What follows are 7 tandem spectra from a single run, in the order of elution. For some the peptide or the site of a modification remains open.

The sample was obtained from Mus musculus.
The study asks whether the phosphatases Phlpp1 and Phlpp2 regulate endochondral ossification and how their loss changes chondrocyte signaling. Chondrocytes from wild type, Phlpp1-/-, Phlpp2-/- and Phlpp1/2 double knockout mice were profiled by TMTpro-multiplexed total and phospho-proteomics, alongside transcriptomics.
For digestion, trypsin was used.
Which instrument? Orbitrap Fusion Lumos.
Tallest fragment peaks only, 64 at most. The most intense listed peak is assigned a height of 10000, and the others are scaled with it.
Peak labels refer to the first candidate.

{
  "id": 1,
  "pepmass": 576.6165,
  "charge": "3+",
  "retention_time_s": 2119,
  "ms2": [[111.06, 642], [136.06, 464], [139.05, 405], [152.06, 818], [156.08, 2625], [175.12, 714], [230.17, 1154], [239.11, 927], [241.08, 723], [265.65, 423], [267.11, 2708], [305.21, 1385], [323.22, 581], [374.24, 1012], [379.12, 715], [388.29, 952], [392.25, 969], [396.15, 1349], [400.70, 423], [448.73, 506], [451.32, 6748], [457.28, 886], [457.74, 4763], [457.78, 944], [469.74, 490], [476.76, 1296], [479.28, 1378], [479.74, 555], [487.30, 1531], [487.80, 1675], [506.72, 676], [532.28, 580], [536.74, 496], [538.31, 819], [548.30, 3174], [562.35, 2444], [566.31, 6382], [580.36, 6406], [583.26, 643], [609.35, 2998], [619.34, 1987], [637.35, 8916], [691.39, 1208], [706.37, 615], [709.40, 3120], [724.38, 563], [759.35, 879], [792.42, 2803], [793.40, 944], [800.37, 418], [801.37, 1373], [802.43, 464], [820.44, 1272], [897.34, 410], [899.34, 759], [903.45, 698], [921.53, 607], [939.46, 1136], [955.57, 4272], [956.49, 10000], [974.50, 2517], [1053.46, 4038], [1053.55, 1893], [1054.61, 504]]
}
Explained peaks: 451.32 -> y_1, 580.36 -> y_2, 709.40 -> y_3, 392.25 -> b_1, 479.28 -> b_2, 566.31 -> b_3, 637.35 -> b_4, 724.38 -> b_5, 562.35 -> y_2-18, 691.39 -> y_3-18, 820.44 -> y_4-17, 548.30 -> b_3-18, 619.34 -> b_4-18, 706.37 -> b_5-18, 793.40 -> b_6-98, 538.31 -> a_3, 609.35 -> a_4, 305.21 -> cleaved tag
Top hit: [TMTpro]-SSSASS[Phospho]QEEK[TMTpro]
Confidence in the match: fairly high, 95%
Alternatives: -
Chemical formula: C55[13C]14H117N14[15N]4O30P
Order not shown by the fragments: S6-Q7

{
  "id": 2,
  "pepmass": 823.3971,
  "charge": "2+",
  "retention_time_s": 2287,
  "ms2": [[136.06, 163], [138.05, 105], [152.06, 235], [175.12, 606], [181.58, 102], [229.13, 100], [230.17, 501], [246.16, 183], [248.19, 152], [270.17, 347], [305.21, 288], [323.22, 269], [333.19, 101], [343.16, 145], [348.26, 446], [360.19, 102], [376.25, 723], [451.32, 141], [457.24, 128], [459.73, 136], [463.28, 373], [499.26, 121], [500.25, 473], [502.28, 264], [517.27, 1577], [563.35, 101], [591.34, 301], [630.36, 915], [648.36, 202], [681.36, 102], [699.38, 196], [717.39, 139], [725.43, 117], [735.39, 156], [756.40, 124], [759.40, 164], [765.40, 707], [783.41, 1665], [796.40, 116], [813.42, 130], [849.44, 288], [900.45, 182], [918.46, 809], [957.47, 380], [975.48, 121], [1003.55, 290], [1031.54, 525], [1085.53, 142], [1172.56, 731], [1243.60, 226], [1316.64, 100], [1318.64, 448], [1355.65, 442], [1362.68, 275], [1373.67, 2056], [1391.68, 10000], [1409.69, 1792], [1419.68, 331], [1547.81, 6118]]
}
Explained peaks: 175.12 -> y_1, 246.16 -> y_2, 333.19 -> y_3, 517.27 -> y_5, 630.36 -> y_6, 376.25 -> b_1, 463.28 -> b_2, 591.34 -> b_3, 648.36 -> b_4, 735.39 -> b_5, 849.44 -> b_6, 229.13 -> y_2-17, 499.26 -> y_5-18, 500.25 -> y_5-17, 699.38 -> y_7-98, 813.42 -> y_8-98, 900.45 -> y_9-98, 957.47 -> y_10-98, 1085.53 -> y_11-98, 1172.56 -> y_12-98, 717.39 -> b_5-18, 918.46 -> b_7-98, 1031.54 -> b_8-98, 348.26 -> a_1, 563.35 -> a_3, 343.16 -> internal-PSSA, 305.21 -> cleaved tag
Top hit: [TMTpro]-ASQGSNS[Phospho]LPSSAR
Confidence in the match: high, 99%
Alternatives: -
Chemical formula: C57[13C]7H110N19[15N]2O27P
Order not shown by the fragments: P9-S10

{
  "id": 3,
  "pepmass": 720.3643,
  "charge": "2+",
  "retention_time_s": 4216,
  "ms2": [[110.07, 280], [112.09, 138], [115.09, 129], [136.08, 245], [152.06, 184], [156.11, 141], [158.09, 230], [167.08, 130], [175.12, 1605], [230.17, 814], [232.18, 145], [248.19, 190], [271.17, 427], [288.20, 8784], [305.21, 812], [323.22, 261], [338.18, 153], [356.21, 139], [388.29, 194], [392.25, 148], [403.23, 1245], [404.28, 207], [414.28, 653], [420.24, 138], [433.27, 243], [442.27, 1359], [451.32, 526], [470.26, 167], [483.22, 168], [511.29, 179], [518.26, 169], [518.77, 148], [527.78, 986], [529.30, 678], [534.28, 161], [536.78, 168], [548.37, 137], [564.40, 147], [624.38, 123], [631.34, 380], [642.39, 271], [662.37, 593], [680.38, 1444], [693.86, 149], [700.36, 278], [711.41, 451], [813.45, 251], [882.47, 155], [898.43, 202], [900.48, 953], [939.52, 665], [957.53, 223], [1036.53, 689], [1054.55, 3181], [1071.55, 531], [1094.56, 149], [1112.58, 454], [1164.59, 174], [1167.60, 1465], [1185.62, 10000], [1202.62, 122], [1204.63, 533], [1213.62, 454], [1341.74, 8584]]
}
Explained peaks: 175.12 -> y_1, 288.20 -> y_2, 403.23 -> y_3, 518.26 -> y_4, 631.34 -> y_5, 442.27 -> b_1, 529.30 -> b_2, 642.39 -> b_3, 158.09 -> y_1-17, 271.17 -> y_2-17, 700.36 -> y_6-98, 813.45 -> y_7-98, 900.48 -> y_8-98, 511.29 -> b_2-18, 624.38 -> b_3-18, 711.41 -> b_4-98, 356.21 -> b_4-98(2+), 939.52 -> b_6-98, 470.26 -> b_6-98(2+), 1054.55 -> b_7-98, 527.78 -> b_7-98(2+), 414.28 -> a_1, 110.07 -> immonium H, 112.09 -> immonium R-17, 305.21 -> cleaved tag
Top hit: [TMTpro]-HSLS[Phospho]LDDIR
Confidence in the match: high, 99%
Alternatives: -
Chemical formula: C52[13C]7H100N15[15N]2O22P
Order not shown by the fragments: none

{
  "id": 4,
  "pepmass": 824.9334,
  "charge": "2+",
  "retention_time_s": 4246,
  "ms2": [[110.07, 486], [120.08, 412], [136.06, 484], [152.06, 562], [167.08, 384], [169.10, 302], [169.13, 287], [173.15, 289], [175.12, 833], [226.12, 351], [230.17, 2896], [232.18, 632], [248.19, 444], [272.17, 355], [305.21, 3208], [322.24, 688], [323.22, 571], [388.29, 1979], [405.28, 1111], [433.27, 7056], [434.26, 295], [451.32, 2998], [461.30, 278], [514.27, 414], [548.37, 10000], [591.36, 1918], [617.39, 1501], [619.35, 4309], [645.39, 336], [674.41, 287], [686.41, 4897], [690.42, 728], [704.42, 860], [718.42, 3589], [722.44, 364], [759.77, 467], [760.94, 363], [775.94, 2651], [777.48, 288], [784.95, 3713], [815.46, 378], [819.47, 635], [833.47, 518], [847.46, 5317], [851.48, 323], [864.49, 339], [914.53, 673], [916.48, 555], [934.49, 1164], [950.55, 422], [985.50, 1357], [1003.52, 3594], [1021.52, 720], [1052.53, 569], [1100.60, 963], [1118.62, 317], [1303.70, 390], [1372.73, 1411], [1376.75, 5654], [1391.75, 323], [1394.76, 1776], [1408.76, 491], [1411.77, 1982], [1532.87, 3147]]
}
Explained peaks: 451.32 -> y_1, 548.37 -> y_2, 433.27 -> b_1, 619.35 -> b_2, 718.42 -> b_3, 847.46 -> b_4, 934.49 -> b_5, 617.39 -> y_3-98, 704.42 -> y_4-98, 833.47 -> y_5-98, 1118.62 -> y_7-98, 916.48 -> b_5-18, 1003.52 -> b_6-98, 405.28 -> a_1, 591.36 -> a_2, 690.42 -> a_3, 819.47 -> a_4, 775.94 -> p-98(2+), 305.21 -> cleaved tag
Top hit: [TMTpro]-QWVESS[Phospho]PK[TMTpro]
Confidence in the match: high, 99%
Alternatives: -
Chemical formula: C59[13C]14H116N13[15N]4O23P
Order not shown by the fragments: none

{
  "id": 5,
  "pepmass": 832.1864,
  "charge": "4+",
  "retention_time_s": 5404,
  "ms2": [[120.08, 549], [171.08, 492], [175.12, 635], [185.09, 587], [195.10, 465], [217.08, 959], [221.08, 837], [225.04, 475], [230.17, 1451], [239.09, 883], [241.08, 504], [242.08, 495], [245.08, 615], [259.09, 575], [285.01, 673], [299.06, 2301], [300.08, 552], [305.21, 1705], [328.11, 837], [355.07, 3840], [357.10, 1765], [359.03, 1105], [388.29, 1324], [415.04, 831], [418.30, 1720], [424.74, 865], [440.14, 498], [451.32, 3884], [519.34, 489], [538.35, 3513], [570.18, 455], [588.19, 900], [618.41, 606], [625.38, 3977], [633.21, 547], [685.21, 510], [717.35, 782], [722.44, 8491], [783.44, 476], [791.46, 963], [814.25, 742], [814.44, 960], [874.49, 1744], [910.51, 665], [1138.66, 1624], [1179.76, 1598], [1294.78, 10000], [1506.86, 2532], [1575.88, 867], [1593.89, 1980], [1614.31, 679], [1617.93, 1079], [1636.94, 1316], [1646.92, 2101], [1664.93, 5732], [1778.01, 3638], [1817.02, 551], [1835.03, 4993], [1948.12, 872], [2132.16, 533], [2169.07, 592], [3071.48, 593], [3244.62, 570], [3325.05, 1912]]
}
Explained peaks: 451.32 -> y_1, 538.35 -> y_2, 625.38 -> y_3, 722.44 -> y_4, 910.51 -> y_6, 418.30 -> b_1, 519.34 -> b_2, 618.41 -> b_3, 1179.76 -> b_5, 1294.78 -> b_6, 1506.86 -> b_8, 1593.89 -> b_9, 1664.93 -> b_10, 1778.01 -> b_11, 1835.03 -> b_12, 1948.12 -> b_13, 791.46 -> y_5-18, 1575.88 -> b_9-18, 1646.92 -> b_10-18, 1817.02 -> b_12-18, 2132.16 -> b_15-98, 1636.94 -> a_10, 185.09 -> internal-SP, 328.11 -> internal-DPD, 305.21 -> cleaved tag
Top hit: [TMTpro]-ITVEK[TMTpro]DPDSALGIS[Phospho]DGETSPSSK[TMTpro]
Confidence in the match: medium, 75%
Alternatives: [TMTpro]-ITVEK[TMTpro]DPDSALGISDGETS[Phospho]PSSK[TMTpro] [very low, 20%]

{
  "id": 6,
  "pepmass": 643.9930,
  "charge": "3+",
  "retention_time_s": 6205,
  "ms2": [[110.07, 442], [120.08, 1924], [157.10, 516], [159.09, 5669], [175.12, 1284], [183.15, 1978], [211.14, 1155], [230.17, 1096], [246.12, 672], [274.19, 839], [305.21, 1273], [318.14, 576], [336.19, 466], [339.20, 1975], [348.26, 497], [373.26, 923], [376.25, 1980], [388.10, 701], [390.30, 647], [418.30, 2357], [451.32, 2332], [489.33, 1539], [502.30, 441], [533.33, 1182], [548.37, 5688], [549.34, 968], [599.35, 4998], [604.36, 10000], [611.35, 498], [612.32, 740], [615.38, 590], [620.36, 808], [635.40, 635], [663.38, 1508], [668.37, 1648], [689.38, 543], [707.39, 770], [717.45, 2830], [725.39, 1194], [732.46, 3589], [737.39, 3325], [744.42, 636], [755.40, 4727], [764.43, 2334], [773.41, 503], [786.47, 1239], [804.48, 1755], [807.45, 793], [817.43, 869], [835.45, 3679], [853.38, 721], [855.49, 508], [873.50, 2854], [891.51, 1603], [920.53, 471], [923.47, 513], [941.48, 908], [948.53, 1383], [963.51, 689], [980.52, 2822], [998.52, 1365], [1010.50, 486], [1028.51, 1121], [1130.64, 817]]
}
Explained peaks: 175.12 -> y_1, 274.19 -> y_2, 373.26 -> y_3, 502.30 -> y_4, 599.35 -> y_5, 853.38 -> y_7, 376.25 -> b_1, 489.33 -> b_2, 604.36 -> b_3, 717.45 -> b_4, 804.48 -> b_5, 891.51 -> b_6, 668.37 -> y_6-98, 755.40 -> y_7-98, 941.48 -> y_8-98, 1028.51 -> y_9-98, 786.47 -> b_5-18, 873.50 -> b_6-18, 348.26 -> a_1, 159.09 -> immonium W, 305.21 -> cleaved tag
Top hit: [TMTpro]-ALDLSSWSS[Phospho]PEVVR
Confidence in the match: high, 98%
Alternatives: -
Chemical formula: C76[13C]7H134N19[15N]2O29P
Order not shown by the fragments: S8-S9
Looks chimeric with: [TMTpro]-IMNTFSVVPSPK[TMTpro]/3 at m/z 643.38, with 451.32 -> y_1, 548.37 -> y_2, 549.34 -> b_2, 635.40 -> y_3, 663.38 -> b_3, 732.46 -> y_4, 764.43 -> b_4, 998.52 -> b_6

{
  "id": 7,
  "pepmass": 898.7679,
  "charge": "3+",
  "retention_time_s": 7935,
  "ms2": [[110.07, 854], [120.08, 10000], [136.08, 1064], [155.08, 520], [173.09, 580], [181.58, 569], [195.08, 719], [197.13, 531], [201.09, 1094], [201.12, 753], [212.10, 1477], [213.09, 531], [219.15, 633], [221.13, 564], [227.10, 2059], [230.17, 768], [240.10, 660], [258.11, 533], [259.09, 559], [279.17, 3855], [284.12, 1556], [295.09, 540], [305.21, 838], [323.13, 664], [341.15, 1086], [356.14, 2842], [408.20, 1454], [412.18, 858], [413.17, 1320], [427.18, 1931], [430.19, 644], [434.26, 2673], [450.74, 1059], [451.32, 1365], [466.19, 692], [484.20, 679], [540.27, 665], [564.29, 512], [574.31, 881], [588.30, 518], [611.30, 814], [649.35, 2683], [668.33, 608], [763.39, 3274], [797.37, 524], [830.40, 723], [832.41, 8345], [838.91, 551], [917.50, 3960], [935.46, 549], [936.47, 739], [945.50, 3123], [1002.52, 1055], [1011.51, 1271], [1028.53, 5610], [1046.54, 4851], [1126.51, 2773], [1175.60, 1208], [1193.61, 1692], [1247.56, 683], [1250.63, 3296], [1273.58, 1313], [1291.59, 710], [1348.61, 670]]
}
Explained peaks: 279.17 -> y_2, 434.26 -> b_1, 649.35 -> b_3, 763.39 -> b_4, 1291.59 -> b_8, 1348.61 -> b_9, 832.41 -> b_5-98, 945.50 -> b_6-98, 1046.54 -> b_7-98, 1126.51 -> b_7-18, 1193.61 -> b_8-98, 1273.58 -> b_8-18, 1250.63 -> b_9-98, 155.08 -> internal-GP, 173.09 -> internal-EA-28, 201.09 -> internal-EA, 201.12 -> internal-TV, 227.10 -> internal-PE, 240.10 -> internal-EQ-18, 258.11 -> internal-EQ, 259.09 -> internal-EE, 284.12 -> internal-GPE, 356.14 -> internal-PEE, 413.17 -> internal-GPEE, 427.18 -> internal-PEEA, 430.19 -> internal-AEQT, 540.27 -> internal-PEEAL, 611.30 -> internal-PEEALA, 120.08 -> immonium F, 305.21 -> cleaved tag
Top hit: [TMTpro]-ETNNS[Phospho]LTFGPEEALAEQTVFL
Confidence in the match: fairly high, 90%
Alternatives: -
Chemical formula: C110[13C]7H182N25[15N]2O43P
Order not shown by the fragments: T2-N3, S5-F8, P10-V19, F20-L21